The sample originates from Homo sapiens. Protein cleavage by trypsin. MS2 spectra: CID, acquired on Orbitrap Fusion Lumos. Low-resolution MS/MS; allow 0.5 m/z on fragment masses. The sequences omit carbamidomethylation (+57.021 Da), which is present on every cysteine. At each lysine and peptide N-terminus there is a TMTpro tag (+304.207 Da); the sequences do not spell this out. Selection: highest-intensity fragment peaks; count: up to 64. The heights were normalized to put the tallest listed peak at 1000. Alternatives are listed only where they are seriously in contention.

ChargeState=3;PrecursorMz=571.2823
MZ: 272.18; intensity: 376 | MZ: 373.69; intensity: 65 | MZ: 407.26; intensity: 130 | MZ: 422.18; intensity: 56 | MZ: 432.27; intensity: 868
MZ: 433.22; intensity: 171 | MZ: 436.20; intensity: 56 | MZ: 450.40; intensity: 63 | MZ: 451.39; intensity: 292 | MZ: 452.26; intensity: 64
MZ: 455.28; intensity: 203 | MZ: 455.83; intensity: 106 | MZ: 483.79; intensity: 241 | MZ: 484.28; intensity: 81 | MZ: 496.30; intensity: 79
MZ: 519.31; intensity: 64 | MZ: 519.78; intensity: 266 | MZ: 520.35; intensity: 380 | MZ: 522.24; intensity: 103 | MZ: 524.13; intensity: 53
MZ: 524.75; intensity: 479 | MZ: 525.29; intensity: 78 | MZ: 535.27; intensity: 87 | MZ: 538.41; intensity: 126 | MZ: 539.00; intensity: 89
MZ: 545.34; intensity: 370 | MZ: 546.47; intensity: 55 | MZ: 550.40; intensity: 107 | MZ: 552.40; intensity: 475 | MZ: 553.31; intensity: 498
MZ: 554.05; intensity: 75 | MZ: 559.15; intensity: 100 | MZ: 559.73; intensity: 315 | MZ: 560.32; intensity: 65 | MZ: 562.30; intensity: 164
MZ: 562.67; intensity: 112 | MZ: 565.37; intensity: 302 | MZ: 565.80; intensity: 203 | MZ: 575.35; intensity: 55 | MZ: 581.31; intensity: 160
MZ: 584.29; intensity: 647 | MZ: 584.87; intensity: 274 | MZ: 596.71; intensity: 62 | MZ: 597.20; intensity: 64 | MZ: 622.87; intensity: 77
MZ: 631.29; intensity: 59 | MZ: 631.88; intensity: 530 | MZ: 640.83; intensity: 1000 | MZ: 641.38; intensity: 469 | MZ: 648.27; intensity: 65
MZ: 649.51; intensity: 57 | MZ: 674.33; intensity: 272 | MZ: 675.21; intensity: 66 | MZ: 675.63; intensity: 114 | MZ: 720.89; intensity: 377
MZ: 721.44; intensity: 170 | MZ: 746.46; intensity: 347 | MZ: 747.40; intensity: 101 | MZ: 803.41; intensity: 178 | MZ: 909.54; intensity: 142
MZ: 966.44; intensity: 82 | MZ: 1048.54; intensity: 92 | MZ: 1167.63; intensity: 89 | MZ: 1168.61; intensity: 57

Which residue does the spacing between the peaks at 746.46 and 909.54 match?
The observed gap, 163.08, agrees with the residue mass of tyrosine (Y), 163.06.

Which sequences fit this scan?
NTPEYEELCPR
Probability: 99%

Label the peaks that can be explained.
m/z 272.18: y2
m/z 432.27: y3
m/z 433.22: y3 M+1
m/z 455.28: b5^2
m/z 483.79: y7^2
m/z 519.78: b6^2
m/z 520.35: b2
m/z 545.34: y4
m/z 546.47: y4 M+1
m/z 565.37: parent-18^3
m/z 575.35: b7-18^2
m/z 584.29: b7^2
m/z 596.71: y9^2
m/z 631.88: b8-18^2
m/z 640.83: b8^2
m/z 674.33: y5
m/z 675.21: y5 M+1
m/z 720.89: b9^2
m/z 746.46: b4
m/z 747.40: b4 M+1
m/z 803.41: y6
m/z 909.54: b5
m/z 966.44: y7
m/z 1167.63: b7
m/z 1168.61: b7 M+1

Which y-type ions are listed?
y2, y3, y4, y5, y6, y7 and y9.

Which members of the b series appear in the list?
b2, b4, b5, b6, b7, b8 and b9.